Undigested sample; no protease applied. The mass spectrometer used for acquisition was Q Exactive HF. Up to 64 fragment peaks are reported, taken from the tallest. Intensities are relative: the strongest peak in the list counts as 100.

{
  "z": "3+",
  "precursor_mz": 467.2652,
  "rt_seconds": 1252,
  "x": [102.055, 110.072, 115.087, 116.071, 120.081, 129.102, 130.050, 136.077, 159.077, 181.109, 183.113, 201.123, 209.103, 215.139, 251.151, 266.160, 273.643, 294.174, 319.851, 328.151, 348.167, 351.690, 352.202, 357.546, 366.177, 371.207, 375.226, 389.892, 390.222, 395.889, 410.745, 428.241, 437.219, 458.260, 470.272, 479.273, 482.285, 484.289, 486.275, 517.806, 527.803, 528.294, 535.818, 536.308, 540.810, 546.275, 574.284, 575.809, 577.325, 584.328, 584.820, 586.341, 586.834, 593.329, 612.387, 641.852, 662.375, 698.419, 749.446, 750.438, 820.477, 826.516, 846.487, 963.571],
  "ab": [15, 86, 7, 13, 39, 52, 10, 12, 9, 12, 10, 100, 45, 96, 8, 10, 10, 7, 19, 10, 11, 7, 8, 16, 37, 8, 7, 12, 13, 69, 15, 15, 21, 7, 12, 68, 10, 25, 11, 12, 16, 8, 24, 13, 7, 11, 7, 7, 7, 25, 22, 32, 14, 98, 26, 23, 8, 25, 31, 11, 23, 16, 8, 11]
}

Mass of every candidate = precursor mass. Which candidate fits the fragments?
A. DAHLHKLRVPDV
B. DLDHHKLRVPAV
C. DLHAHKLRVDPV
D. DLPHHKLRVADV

DLHAHKLRVDPV, choice C. Matched ions (b and y): 10 for A, 2 for B, 15 for C and 2 for D.

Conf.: secure, 99%
Interpreted peaks:
| m/z | ion |
|---|---|
| 215.14 | y2 |
| 698.42 | y6 |
| 826.52 | y7 |
| 963.57 | y8 |
| 482.29 | y8 2+ |
| 517.81 | y9 2+ |
| 586.34 | y10 2+ |
| 366.18 | b3 |
| 437.22 | b4 |
| 574.28 | b5 |
| 351.69 | b6 2+ |
| 486.28 | b8 2+ |
| 535.82 | b9 2+ |
| 593.33 | b10 2+ |
| 641.85 | b11 2+ |
| 577.33 | y10-H2O 2+ |
| 348.17 | b3-H2O |
| 584.33 | b10-H2O 2+ |
| 584.82 | b10-NH3 2+ |
| 201.12 | a2 |
| 546.28 | a5 |
| 181.11 | int HA-CO |
| 209.10 | int HA |
| 251.15 | int LH |
| 266.16 | int HK |
| 484.29 | int LRVD |
| 110.07 | immonium H |